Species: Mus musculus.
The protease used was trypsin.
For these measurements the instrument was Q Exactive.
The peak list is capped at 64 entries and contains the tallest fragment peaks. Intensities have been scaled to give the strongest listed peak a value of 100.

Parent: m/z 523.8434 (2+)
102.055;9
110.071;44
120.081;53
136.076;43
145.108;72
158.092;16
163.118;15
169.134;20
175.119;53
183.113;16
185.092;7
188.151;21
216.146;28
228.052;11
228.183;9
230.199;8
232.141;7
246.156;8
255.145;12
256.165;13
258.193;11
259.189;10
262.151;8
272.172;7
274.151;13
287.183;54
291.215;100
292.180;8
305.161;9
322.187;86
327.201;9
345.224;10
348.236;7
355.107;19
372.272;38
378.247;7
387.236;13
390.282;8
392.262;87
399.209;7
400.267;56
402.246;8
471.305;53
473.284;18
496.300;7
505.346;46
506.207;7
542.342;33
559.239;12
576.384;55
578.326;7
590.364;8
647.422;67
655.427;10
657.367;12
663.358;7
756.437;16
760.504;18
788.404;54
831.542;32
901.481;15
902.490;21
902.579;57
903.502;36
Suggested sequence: [iTRAQ4plex]-AALAALTK[iTRAQ4plex]
Probability: 0.99
PTMs: an iTRAQ 4-plex tag on the N-terminus and an iTRAQ 4-plex tag on K8; Molecular formula: C42[13C]6H87N11[15N]2O12; Theoretical neutral mass: 1045.6739 Da; Matched intensity: 49%; Backbone bonds with an ion: 7 of 7; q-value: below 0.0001; Taxon: Mus musculus; Precursor neutral mass: 1045.672 Da
Labelled peaks: 291.22 is y1, 392.26 is y2, 505.35 is y3, 576.38 is y4, 647.42 is y5, 760.50 is y6, 831.54 is y7, 216.15 is b1, 287.18 is b2, 400.27 is b3, 471.31 is b4, 542.34 is b5, 655.43 is b6, 188.15 is a1, 259.19 is a2, 372.27 is a3, 256.17 is int(ALA), 327.20 is int(ALAA), 145.11 is intact tag